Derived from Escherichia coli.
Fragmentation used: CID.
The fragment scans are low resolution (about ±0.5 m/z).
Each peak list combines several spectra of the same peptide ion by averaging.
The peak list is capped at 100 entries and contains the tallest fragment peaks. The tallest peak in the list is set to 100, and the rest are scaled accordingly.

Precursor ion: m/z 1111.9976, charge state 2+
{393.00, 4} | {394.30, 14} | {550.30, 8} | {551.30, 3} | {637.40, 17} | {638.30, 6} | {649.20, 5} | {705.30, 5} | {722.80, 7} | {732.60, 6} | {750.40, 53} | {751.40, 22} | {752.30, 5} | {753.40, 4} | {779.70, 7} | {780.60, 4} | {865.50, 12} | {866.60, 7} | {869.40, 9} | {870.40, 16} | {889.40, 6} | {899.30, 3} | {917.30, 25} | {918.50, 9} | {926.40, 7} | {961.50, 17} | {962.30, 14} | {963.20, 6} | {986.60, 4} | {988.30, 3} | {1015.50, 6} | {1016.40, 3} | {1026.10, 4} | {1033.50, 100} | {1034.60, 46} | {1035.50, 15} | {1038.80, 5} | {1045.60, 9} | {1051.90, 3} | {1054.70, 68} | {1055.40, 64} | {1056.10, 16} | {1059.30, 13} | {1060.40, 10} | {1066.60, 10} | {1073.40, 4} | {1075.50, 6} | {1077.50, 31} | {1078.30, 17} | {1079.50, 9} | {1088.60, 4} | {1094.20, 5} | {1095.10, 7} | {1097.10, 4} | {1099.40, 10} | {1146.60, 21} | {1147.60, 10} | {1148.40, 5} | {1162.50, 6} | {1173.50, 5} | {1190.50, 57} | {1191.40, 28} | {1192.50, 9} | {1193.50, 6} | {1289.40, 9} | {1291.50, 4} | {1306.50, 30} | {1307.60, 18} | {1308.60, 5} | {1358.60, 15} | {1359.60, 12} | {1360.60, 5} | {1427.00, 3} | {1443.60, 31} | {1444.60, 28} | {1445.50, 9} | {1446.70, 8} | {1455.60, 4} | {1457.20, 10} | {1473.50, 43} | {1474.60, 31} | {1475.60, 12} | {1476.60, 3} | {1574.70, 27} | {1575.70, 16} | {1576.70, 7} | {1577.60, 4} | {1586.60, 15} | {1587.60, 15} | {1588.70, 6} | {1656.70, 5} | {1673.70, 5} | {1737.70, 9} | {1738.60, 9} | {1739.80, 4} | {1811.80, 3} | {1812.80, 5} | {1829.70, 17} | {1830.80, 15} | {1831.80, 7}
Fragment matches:
1033.50: y10
1054.70: y19^2
1190.50: b10
750.40: y7
1034.60: y10 13C
1473.50: b13
1443.60: y13
1474.60: b13 13C
1077.50: b9
1306.50: y12
1444.60: y13 13C
1191.40: b10 13C
1574.70: y14
917.30: b8
751.40: y7 13C
1146.60: y11
1307.60: y12 13C
637.40: y6
1829.70: b17
961.50: y17^2
1078.30: b9 13C
1575.70: y14 13C
1587.60: b14 13C
1830.80: b17 13C
1586.60: b14
1358.60: b12
394.30: y3
1059.30: b9-H2O
1359.60: b12 13C
865.50: y8
1060.40: b9-H2O 13C
1147.60: y11 13C
1045.60: y19-H2O^2
1737.70: y15
1738.60: y15 13C
869.40: y15^2
550.30: y5
866.60: y8 13C
1162.50: a10
889.40: a8
638.30: y6 13C
1015.50: y10-H2O
1673.70: b15
649.20: b6
1455.60: b13-H2O
1026.10: y18^2
899.30: b8-H2O
1811.80: b17-H2O
551.30: y5 13C
Sequences that fit:
1. DGEALYMHC[Carbamidomethyl]LPADISGVSC[Carbamidomethyl]K [0.99]
Formula: C93H147N25O32S3; Theoretical neutral mass: 2221.9806 Da; Intensity explained: 71%; Bonds covered: 14 of 19; Order taken from the database: A4-L5, P11-A12, G16-V17, S18-K20